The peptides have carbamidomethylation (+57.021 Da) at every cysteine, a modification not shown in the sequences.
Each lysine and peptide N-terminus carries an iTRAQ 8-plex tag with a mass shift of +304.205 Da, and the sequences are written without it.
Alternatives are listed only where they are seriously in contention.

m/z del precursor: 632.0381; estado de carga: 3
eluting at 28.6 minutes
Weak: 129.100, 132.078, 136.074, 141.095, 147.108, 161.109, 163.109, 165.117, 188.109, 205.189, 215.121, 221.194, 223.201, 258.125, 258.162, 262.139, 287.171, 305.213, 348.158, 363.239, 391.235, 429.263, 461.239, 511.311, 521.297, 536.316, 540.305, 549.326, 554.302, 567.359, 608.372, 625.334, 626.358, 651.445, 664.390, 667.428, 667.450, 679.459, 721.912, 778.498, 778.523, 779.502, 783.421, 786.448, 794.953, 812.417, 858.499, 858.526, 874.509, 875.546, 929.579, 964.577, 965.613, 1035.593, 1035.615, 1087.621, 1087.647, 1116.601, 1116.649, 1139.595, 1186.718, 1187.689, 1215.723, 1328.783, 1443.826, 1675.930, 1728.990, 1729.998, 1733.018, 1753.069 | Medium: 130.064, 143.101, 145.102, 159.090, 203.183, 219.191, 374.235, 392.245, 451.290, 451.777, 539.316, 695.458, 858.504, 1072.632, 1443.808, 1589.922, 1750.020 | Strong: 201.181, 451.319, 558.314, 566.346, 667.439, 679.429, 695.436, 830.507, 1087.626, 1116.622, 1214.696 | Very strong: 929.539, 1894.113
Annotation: imm(W) 159.090; intact tag 305.213; y1 451.319; y2 566.346; y7++ 567.359; y3 679.429; y4 778.498; b5 874.509; b9 1328.783; b10 1443.808
Peptide: NGWVLLEVLDK
Confidence: 98%
Monoisotopic mass: 1893.1185 Da; Matched intensity: 16%; Cleavages seen: 6 of 10; Measured neutral mass: 1893.092 Da; Residues the ladder does not order: N1-V4, L6-E7

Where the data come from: The biological source of the sample is Arachis hypogaea. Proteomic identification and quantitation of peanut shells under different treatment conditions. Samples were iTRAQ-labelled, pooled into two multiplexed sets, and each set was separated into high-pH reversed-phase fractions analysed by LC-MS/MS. Sample details: run type: fraction series; material: shell; extract: high-pH reversed-phase peptide fraction; itraq channels: mixed treatment conditions. Protease used: trypsin. The data come from TripleTOF 5600.